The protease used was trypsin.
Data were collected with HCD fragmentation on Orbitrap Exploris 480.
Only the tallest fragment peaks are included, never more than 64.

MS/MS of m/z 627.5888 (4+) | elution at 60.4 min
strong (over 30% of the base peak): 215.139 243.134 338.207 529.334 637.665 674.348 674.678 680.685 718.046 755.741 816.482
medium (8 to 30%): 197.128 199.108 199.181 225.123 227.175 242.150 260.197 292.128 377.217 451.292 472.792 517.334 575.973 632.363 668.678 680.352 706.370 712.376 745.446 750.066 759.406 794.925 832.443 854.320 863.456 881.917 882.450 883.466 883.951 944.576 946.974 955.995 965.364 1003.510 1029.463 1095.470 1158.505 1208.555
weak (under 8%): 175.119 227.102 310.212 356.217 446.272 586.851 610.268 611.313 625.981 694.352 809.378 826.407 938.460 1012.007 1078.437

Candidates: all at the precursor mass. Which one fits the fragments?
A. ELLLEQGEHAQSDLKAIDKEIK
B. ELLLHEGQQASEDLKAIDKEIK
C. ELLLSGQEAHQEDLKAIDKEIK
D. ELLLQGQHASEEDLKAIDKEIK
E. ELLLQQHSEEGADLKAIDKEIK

Final answer: D, ELLLQGQHASEEDLKAIDKEIK. Matched b and y ions stand at 15 for A, 15 for B, 16 for C, 20 for D and 17 for E.

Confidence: 99%
Peak identities:
260.197  y2
517.334  y4
632.363  y5
745.446  y6
816.482  y7
944.576  y8
472.792  y8++
529.334  y9++
586.851  y10++
759.406  y13++
794.925  y14++
863.456  y15++
575.973  y15+++
955.995  y17++
637.665  y17+++
680.352  y18+++
718.046  y19+++
755.741  y20+++
243.134  b2
356.217  b3
225.123  b2-H2O
338.207  b3-H2O
451.292  b4-H2O
215.139  a2
199.181  internal-LL-CO
227.175  internal-LL
242.150  internal-LQ
680.685  y18+++ iso1